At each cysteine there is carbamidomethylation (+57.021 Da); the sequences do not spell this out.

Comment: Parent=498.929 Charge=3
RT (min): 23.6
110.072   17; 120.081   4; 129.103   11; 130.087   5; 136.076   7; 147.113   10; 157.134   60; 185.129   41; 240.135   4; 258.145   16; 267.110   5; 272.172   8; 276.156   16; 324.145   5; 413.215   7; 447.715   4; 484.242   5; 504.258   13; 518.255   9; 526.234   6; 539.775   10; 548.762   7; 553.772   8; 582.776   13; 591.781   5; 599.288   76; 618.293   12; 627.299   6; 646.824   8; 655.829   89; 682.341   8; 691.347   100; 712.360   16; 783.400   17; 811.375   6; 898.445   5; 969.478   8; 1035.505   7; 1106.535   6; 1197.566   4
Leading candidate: IAITERPDWHEK [0.99]
Molecular formula: C67H103N19O20
Cleavages seen: 10 of 11
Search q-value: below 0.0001
Protein match: Glutathionylspermidine synthase pre-ATP-grasp-like domain-containing protein (GPY51_09720, A0A6L9JIZ0)
Location: 4-15
Species: Photorhabdus laumondii
Measured neutral mass: 1493.765 Da
Order not fixed by the main ion series: P7-D8
Fragment annotation:
y_11 2+	691.347
y_10 2+	655.829
y_4	599.288
a_2	157.134
b_2	185.129
imm. H	110.072
y_2	276.156
y_2-H2O	258.145
y_1-H2O	129.103
y_1	147.113
y_10-H2O 2+	646.824
y_11-H2O 2+	682.341
y_8 2+	548.762
y_3	413.215
y_6	811.375
WH internal	324.145
y_1-NH3	130.087
HE internal	267.110
y_7 2+	484.242
y_9	1197.566

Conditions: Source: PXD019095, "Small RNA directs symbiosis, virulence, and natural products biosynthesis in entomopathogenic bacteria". Origin (species): Photorhabdus laumondii. Protease for the digest: trypsin. Acquisition was done on Q Exactive.